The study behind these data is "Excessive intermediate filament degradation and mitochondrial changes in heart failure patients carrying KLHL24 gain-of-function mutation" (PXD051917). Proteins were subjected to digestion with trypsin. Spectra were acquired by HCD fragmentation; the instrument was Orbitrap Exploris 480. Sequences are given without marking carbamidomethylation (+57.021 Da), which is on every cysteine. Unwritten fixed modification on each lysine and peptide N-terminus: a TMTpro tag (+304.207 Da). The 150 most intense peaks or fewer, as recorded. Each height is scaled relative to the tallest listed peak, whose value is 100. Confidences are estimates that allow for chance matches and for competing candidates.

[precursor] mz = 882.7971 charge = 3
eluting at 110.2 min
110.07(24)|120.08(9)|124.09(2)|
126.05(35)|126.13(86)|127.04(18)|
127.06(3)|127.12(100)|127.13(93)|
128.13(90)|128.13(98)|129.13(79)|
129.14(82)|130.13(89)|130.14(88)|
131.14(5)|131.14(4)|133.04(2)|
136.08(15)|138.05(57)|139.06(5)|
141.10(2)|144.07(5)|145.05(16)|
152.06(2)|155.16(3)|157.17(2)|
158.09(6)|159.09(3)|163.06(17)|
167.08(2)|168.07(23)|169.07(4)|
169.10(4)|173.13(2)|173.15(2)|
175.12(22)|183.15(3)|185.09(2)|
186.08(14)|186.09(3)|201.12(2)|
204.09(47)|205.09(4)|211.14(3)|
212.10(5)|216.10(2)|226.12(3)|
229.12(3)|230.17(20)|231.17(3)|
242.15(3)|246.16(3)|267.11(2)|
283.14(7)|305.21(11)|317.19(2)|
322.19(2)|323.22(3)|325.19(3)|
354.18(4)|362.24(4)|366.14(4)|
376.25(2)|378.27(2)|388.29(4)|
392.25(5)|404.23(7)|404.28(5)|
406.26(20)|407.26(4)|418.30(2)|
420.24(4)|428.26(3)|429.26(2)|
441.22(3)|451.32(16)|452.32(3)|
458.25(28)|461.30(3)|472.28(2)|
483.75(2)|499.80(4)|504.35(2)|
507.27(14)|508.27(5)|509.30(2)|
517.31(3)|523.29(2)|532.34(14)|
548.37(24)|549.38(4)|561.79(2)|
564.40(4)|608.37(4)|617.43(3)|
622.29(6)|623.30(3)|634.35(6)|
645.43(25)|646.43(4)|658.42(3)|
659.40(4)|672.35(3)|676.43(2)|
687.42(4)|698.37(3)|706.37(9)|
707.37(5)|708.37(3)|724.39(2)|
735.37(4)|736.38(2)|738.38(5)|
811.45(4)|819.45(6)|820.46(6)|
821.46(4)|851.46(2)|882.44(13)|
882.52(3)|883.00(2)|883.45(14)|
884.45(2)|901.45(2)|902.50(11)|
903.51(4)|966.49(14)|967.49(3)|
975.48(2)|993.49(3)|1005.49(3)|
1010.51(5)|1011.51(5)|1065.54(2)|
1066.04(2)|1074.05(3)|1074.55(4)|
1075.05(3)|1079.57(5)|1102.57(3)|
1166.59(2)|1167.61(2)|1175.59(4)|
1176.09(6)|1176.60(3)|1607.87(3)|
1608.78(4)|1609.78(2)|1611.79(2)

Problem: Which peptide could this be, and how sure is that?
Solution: SMGGTLDLYSIDEHFQPK - 0.99

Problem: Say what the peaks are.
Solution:
451.32,y1
548.37,y2
676.43,y3
392.25,b1
523.29,b2
738.38,b5
851.46,b6
966.49,b7
1079.57,b8
658.42,y3-H2O
659.40,y3-NH3
110.07,immonium H
120.08,immonium F
136.08,immonium Y
305.21,intact tag
126.13,reporter
127.12,reporter
127.13,reporter
128.13,reporter
128.13,reporter
129.13,reporter
129.14,reporter
130.13,reporter
130.14,reporter
131.14,reporter
131.14,reporter
452.32,y1 isotope
549.38,y2 isotope
967.49,b7 isotope